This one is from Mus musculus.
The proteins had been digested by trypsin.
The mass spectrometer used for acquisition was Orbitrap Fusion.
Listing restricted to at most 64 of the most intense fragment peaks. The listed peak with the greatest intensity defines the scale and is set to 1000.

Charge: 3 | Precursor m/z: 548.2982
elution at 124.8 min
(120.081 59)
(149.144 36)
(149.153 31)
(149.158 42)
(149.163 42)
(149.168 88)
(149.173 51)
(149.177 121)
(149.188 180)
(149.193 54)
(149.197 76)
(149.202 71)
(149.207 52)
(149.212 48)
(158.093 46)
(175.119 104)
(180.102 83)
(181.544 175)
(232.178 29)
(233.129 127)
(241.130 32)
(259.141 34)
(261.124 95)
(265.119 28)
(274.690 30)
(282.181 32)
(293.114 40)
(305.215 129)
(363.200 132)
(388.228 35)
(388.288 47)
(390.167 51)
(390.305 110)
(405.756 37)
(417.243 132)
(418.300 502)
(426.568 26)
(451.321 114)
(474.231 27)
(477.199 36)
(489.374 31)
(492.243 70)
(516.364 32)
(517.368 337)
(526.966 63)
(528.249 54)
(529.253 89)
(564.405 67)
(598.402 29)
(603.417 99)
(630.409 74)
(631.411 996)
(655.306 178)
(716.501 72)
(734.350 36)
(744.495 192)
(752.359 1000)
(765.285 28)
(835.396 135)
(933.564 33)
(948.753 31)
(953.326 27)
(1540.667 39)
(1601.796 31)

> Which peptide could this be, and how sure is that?
  (tmtpro)-LVNIM(ox)PYESTR, confident

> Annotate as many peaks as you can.
175.119 y1
363.200 y3
492.243 y4
655.306 y5
752.359 y6
418.300 b1
517.368 b2
631.411 b3
744.495 b4
158.093 y1-NH3
259.141 y2-NH3
474.231 y4-H2O
734.350 y6-H2O
835.396 y7-CH4SO
390.305 a1
489.374 a2
603.417 a3
716.501 a4
526.966 precursor-CH4SO^3
233.129 internal-PY-CO
261.124 internal-PY
265.119 internal-YE-CO
293.114 internal-YE
390.167 internal-PYE
477.199 internal-PYES
305.215 intact tag

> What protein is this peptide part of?
Receptor-type tyrosine-protein phosphatase delta (Ptprd, Q64487), residues 1675 to 1685.

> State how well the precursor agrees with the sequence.
We calculate m/z 548.2980, so the error is +0.4 ppm.

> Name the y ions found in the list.
y1, y3, y4, y5 and y6.

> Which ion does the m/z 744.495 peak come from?
The ion observed at m/z 744.495 is b4. It represents the first 4 residues (LVNI), charge 1+.